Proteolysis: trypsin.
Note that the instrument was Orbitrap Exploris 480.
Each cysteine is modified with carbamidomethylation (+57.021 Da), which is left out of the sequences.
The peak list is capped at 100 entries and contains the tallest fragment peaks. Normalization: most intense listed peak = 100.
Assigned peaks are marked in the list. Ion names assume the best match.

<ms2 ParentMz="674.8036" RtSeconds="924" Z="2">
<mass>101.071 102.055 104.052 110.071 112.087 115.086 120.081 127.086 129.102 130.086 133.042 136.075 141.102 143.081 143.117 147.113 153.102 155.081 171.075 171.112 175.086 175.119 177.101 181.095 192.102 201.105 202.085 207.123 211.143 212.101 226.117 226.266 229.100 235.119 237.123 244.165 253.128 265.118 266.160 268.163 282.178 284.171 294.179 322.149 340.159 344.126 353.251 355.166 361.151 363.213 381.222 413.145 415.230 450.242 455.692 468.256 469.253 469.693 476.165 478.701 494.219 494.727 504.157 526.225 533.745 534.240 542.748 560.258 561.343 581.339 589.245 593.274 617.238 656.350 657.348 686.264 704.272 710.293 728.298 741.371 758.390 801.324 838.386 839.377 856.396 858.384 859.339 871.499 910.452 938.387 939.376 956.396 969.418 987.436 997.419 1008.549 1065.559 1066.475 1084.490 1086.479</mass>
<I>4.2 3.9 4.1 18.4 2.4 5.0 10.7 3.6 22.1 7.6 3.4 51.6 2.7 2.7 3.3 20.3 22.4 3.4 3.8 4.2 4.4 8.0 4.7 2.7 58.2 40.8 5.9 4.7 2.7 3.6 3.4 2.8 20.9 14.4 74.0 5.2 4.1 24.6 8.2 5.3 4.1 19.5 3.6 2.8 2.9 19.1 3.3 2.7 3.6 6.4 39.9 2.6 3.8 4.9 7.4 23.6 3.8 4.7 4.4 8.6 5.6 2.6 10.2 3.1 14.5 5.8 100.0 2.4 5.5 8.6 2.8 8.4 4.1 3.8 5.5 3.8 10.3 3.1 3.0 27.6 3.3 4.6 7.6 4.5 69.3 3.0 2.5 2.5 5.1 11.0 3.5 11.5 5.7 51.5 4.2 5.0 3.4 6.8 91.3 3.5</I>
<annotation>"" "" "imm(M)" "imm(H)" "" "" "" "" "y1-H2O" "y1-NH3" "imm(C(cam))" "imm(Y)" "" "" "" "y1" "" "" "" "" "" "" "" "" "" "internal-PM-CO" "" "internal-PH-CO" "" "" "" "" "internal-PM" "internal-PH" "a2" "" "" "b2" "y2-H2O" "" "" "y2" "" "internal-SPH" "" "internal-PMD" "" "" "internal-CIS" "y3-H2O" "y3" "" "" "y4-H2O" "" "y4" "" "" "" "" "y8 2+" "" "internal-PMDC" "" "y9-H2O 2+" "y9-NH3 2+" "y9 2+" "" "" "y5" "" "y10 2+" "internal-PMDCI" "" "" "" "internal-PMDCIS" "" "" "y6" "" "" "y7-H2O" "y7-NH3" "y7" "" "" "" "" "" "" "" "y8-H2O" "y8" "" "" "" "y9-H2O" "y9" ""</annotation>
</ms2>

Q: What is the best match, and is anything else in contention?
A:
* YTPMDCISPHK [secure]

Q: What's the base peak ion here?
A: The peak at m/z 542.748 is y9 2+: the last 9 residues (PMDCISPHK), charge 2+.

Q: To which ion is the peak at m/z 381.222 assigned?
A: The identity of the m/z 381.222 peak is y3: the last 3 residues (PHK), charge 1+.

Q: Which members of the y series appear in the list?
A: y1, y2, y3, y4, y5, y6, y7, y8, y9 and y10.

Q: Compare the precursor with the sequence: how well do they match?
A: The m/z calculates to 674.8048, so the error is -1.8 ppm.